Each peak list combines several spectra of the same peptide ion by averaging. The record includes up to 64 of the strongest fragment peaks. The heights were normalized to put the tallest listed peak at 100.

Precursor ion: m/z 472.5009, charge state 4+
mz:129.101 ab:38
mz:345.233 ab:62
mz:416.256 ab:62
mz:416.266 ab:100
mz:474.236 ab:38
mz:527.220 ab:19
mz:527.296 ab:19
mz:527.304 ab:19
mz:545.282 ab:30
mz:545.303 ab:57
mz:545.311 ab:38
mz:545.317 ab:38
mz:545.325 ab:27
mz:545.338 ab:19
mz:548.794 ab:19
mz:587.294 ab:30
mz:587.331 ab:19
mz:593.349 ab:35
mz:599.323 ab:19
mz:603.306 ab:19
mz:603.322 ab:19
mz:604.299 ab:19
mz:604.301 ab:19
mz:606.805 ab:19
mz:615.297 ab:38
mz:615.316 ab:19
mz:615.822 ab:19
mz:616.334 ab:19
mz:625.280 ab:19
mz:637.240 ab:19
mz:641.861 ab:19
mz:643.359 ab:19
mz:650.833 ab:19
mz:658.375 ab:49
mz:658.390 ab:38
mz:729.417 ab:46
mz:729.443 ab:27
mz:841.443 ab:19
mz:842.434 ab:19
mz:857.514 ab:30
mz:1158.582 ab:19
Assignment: TKEDLDAEQKAIEAVAR (confidence 99%)
Mods: none
Matched intensity: 48%
Residues the ladder does not order: T1-D4, A7-Q9, V15-R17
Interpreted peaks:
mz:129.101 ab:38 = unassigned
mz:345.233 ab:62 = y3
mz:416.256 ab:62 = unassigned
mz:416.266 ab:100 = y4
mz:474.236 ab:38 = b4
mz:527.220 ab:19 = unassigned
mz:527.296 ab:19 = y5-H2O
mz:527.304 ab:19 = unassigned
mz:545.282 ab:30 = unassigned
mz:545.303 ab:57 = y5
mz:545.311 ab:38 = unassigned
mz:545.317 ab:38 = unassigned
mz:545.325 ab:27 = unassigned
mz:545.338 ab:19 = unassigned
mz:548.794 ab:19 = y10-H2O++
mz:587.294 ab:30 = b5
mz:587.331 ab:19 = unassigned
mz:593.349 ab:35 = y11++
mz:599.323 ab:19 = unassigned
mz:603.306 ab:19 = unassigned
mz:603.322 ab:19 = unassigned
mz:604.299 ab:19 = unassigned
mz:604.301 ab:19 = unassigned
mz:606.805 ab:19 = b11-NH3++
mz:615.297 ab:38 = b11++
mz:615.316 ab:19 = unassigned
mz:615.822 ab:19 = unassigned
mz:616.334 ab:19 = unassigned
mz:625.280 ab:19 = unassigned
mz:637.240 ab:19 = unassigned
mz:641.861 ab:19 = y12-H2O++
mz:643.359 ab:19 = unassigned
mz:650.833 ab:19 = y12++
mz:658.375 ab:49 = unassigned
mz:658.390 ab:38 = y6
mz:729.417 ab:46 = y7
mz:729.443 ab:27 = unassigned
mz:841.443 ab:19 = unassigned
mz:842.434 ab:19 = unassigned
mz:857.514 ab:30 = y8
mz:1158.582 ab:19 = b10

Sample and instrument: Sample species: Zea mays. Peptide fragmentation: CID.